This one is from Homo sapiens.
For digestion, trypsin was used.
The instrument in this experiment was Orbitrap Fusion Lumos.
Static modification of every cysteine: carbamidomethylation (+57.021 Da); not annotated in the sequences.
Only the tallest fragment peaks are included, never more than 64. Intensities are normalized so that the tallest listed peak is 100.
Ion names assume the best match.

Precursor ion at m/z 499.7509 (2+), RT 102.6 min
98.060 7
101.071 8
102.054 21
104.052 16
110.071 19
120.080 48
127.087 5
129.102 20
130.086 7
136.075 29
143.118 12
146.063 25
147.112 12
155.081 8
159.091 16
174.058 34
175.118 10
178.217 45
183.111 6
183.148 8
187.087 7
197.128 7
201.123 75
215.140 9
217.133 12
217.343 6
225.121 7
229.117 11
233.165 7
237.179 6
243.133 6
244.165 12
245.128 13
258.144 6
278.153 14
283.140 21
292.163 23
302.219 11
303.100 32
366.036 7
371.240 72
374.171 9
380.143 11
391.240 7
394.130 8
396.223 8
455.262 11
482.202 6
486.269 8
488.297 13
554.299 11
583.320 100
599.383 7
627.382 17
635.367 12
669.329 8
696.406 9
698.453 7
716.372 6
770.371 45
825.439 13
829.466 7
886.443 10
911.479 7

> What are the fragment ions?
175.118 y1+ +R; 371.240 y3+ +PV; 486.269 y4+ +D; 583.320 y5+ +P; 292.163 y5++; 696.406 y6+ +L; 825.439 y7+ +E; 174.058 b1+ +(+42.01)-M; 303.100 b2+ +E; 146.063 a1+; 102.054 imm E; 104.052 imm M

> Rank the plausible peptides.
(+42.01)-MELPDPVR [high, 99%]

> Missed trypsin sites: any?
No, none.

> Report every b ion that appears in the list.
b1 and b2.

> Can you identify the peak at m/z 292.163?
m/z 292.163 is labelled y5++, which refers to the last 5 residues (PDPVR), charge 2+.

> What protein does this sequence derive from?
Transmembrane protein 17 (TMEM17, Q86X19), residues 1 to 8.